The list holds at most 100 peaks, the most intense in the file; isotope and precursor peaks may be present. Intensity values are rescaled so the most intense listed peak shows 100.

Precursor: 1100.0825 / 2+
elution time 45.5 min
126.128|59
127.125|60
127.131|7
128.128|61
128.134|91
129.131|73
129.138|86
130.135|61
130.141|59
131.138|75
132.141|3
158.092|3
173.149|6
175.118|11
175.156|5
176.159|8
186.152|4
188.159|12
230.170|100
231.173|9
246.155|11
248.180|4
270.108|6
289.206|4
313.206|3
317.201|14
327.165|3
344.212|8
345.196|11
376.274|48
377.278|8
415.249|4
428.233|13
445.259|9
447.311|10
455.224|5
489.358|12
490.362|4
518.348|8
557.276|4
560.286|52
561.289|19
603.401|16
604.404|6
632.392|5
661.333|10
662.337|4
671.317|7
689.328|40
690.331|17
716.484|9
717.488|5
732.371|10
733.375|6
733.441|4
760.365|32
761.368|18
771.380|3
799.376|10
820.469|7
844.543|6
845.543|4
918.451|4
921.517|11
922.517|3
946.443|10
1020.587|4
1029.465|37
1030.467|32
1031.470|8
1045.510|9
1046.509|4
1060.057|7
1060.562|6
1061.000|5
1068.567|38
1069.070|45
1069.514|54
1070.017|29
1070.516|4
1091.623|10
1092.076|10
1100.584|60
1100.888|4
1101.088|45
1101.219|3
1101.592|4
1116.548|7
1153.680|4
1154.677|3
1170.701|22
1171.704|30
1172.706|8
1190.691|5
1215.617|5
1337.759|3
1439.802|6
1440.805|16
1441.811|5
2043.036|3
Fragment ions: tag reporter at 126.128, tag reporter at 127.125, tag reporter at 127.131, tag reporter at 128.128, tag reporter at 128.134, tag reporter at 129.131, tag reporter at 129.138, tag reporter at 130.135, tag reporter at 130.141, tag reporter at 131.138, tag reporter 13C at 132.141, tag ion at 230.170, tag ion 13C at 231.173, int. PGD at 270.108, a1+ at 289.206, b1+ at 317.201, int. PTQ at 327.165, y1+ at 376.274, y1+ 13C at 377.278, b2-NH3+ at 428.233, b2+ at 445.259, int. PTQQ at 455.224, y2+ at 489.358, y2+ 13C at 490.362, b3+ at 560.286, b3+ 13C at 561.289, y3+ at 603.401, y3+ 13C at 604.404, a4+ at 661.333, a4+ 13C at 662.337, b4-H2O+ at 671.317, b4+ at 689.328, b4+ 13C at 690.331, y4+ at 716.484, y4+ 13C at 717.488, a5+ at 732.371, a5+ 13C at 733.375, b5+ at 760.365, b5+ 13C at 761.368, y5+ at 844.543, y5+ 13C at 845.543, b8+ at 1029.465, b8+ 13C at 1030.467, b8+ 13C2 at 1031.470, y8-NH3+ at 1153.680, y8-NH3+ 13C at 1154.677, y8+ at 1170.701, y8+ 13C at 1171.704, y8+ 13C2 at 1172.706, y11+ at 1439.802
Best candidate: (tmt)-SQDEAPGDPTQQLNLK(tmt) (0.99)
Mods: a TMT 6/10/11-plex tag on the N-terminus and a TMT 6/10/11-plex tag on K16
Chemical formula: C88[13C]8H157N23[15N]2O33
Mass error: -3.6 ppm
Bonds covered: 11 of 15
Protein: Fermitin family homolog 3 (Fermt3, Q8K1B8)

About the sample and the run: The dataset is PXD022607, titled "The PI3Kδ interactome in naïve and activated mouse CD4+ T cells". The sample under study is from Mus musculus. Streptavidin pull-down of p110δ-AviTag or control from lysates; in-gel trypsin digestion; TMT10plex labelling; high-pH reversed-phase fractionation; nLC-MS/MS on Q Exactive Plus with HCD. Sample conditions: material: CD4+ T cell blasts; extract: streptavidin affinity purification; mixed: p110δ-AviTag vs control pull-down, unstimulated vs TCR-stimulated. Digestion was done with trypsin. The mass spectrometer used was Q Exactive Plus, with HCD as the fragmentation method.